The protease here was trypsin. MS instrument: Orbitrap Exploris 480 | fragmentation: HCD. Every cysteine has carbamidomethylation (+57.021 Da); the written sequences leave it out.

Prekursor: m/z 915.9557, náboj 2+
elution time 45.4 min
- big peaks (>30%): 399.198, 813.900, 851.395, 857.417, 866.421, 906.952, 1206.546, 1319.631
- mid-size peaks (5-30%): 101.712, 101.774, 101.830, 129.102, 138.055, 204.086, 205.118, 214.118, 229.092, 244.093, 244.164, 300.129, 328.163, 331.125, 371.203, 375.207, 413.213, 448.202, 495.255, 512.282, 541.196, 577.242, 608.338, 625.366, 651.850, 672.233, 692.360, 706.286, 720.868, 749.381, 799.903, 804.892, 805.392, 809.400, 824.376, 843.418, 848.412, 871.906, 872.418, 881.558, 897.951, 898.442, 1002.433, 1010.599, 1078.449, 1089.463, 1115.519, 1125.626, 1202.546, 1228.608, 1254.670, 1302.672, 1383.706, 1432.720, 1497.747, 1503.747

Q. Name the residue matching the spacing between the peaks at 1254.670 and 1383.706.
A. Delta = 129.036; match: glutamate (E) (residue mass 129.043).

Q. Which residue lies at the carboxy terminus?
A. V, that is, valine.

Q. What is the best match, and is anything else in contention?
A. VNNALLKKEDEEGGESV (99%)

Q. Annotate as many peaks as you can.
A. y2 = 205.118 | b2 = 214.118 | internal-NN = 229.092 | internal-EGG = 244.093 | internal-NNA = 300.129 | b3 = 328.163 | internal-GGES = 331.125 | a4 = 371.203 | b4 = 399.198 | internal-NNAL = 413.213 | y5 = 448.202 | b5-NH3 = 495.255 | b5 = 512.282 | y6 = 577.242 | b6-NH3 = 608.338 | b6 = 625.366 | b12++ = 692.360 | y7 = 706.286 | b13++ = 720.868 | b14++ = 749.381 | b15-H2O++ = 804.892 | b15-NH3++ = 805.392 | y15++ = 809.400 | b15++ = 813.900 | b16-H2O++ = 848.412 | b16++ = 857.417 | y16++ = 866.421 | b8 = 881.558 | p-H2O++ = 906.952 | b9 = 1010.599 | y10 = 1078.449 | b10 = 1125.626 | y11 = 1206.546 | b11 = 1254.670 | y12 = 1319.631 | b12 = 1383.706 | y13 = 1432.720 | b14 = 1497.747 | y14 = 1503.747

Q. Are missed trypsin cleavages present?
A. 2 left uncut: after K7 and K8.

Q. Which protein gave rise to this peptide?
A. Efflux pump periplasmic linker BepF (bepF_1, A0A6N2VEG4, Bacteroides intestinalis), residues 383 to 399; number of other genes with the same peptide: 3.

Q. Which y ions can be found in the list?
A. y2, y5, y6, y7, y10, y11, y12, y13, y14, y15 and y16.

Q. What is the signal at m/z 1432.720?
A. You are looking at y13 at m/z 1432.720, which corresponds to the last 13 residues (LLKKEDEEGGESV), charge 1+.